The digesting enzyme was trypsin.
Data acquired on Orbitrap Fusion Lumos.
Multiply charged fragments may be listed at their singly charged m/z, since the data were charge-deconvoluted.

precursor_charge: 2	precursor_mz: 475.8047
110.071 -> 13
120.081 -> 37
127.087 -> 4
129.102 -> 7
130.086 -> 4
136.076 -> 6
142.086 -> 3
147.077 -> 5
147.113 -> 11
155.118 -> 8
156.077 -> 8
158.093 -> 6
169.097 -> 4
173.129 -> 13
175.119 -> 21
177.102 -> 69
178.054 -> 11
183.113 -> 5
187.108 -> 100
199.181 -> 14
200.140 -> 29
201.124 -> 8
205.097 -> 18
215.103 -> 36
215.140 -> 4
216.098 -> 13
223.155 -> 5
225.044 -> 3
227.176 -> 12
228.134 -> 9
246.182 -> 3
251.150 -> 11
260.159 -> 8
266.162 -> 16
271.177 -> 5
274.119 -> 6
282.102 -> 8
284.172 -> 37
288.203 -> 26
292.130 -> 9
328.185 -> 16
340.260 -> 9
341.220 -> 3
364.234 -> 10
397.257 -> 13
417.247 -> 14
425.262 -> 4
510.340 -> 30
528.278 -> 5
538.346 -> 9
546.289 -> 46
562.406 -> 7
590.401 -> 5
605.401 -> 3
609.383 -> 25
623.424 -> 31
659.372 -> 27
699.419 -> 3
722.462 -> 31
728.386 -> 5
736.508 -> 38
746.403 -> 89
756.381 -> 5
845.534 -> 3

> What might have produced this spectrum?
1) DVLILLHK, probability 99%

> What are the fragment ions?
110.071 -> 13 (H immonium)
120.081 -> 37 (?)
127.087 -> 4 (?)
129.102 -> 7 (y1-H2O)
130.086 -> 4 (y1-NH3)
136.076 -> 6 (?)
142.086 -> 3 (?)
147.077 -> 5 (?)
147.113 -> 11 (y1)
155.118 -> 8 (?)
156.077 -> 8 (?)
158.093 -> 6 (?)
169.097 -> 4 (?)
173.129 -> 13 (?)
175.119 -> 21 (?)
177.102 -> 69 (?)
178.054 -> 11 (?)
183.113 -> 5 (?)
187.108 -> 100 (a2)
199.181 -> 14 (?)
200.140 -> 29 (?)
201.124 -> 8 (?)
205.097 -> 18 (?)
215.103 -> 36 (b2)
215.140 -> 4 (?)
216.098 -> 13 (?)
223.155 -> 5 (?)
225.044 -> 3 (?)
227.176 -> 12 (?)
228.134 -> 9 (?)
246.182 -> 3 (?)
251.150 -> 11 (?)
260.159 -> 8 (?)
266.162 -> 16 (y2-H2O)
271.177 -> 5 (?)
274.119 -> 6 (?)
282.102 -> 8 (?)
284.172 -> 37 (y2)
288.203 -> 26 (?)
292.130 -> 9 (?)
328.185 -> 16 (b3)
340.260 -> 9 (internal LIL)
341.220 -> 3 (?)
364.234 -> 10 (internal LLH)
397.257 -> 13 (y3)
417.247 -> 14 (?)
425.262 -> 4 (?)
510.340 -> 30 (y4)
528.278 -> 5 (?)
538.346 -> 9 (?)
546.289 -> 46 (?)
562.406 -> 7 (?)
590.401 -> 5 (?)
605.401 -> 3 (?)
609.383 -> 25 (?)
623.424 -> 31 (y5)
659.372 -> 27 (?)
699.419 -> 3 (?)
722.462 -> 31 (?)
728.386 -> 5 (?)
736.508 -> 38 (y6)
746.403 -> 89 (?)
756.381 -> 5 (?)
845.534 -> 3 (?)

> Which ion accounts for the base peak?
Assignment for m/z 187.108: a2, i.e. the first 2 residues (DV), charge 1+, minus CO.

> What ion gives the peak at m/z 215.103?
You are looking at b2 at m/z 215.103, which corresponds to the first 2 residues (DV), charge 1+.

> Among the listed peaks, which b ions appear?
b2 and b3.